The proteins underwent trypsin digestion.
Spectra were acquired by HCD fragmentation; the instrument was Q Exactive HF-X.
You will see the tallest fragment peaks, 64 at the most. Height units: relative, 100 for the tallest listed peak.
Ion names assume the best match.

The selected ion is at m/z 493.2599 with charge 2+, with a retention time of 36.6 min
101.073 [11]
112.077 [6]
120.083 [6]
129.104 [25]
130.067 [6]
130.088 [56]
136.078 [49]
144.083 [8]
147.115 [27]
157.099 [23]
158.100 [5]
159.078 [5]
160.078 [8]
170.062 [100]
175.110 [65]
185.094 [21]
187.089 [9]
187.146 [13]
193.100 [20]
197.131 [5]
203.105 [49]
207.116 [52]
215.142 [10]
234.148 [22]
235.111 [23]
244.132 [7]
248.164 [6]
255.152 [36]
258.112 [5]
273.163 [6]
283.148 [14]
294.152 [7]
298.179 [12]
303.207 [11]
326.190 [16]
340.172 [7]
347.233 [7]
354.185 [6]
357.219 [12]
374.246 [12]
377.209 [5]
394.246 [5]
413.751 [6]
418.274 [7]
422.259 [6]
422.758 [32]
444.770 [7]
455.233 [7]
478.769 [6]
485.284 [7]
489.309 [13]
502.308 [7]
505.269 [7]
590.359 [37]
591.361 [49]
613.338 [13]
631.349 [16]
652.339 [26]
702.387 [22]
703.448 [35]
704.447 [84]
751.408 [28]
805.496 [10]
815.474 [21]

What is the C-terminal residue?
Lysine, i.e. K.

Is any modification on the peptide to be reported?
None to report.

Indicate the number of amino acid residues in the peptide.
Residues: 8.

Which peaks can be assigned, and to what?
130.088 is y1-NH3; 207.116 is a2; 136.078 is imm. Y; 751.408 is y6; 147.115 is y1; 652.339 is y5; 129.104 is y1-H2O; 235.111 is b2; 101.073 is imm. Q; 244.132 is y4-H2O²⁺; 505.269 is y4; 248.164 is y2; 120.083 is imm. F; 377.209 is y3

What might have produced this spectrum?
1) AYVFQETK | 0.99

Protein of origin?
Phage protein (KII88_08380, A0AB35G167, Leuconostoc gelidum), residues 26 to 33; it is shared, with other genes numbering 1.

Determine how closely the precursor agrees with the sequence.
Taking 493.2531 as the calculated m/z, the error equals +13.8 ppm.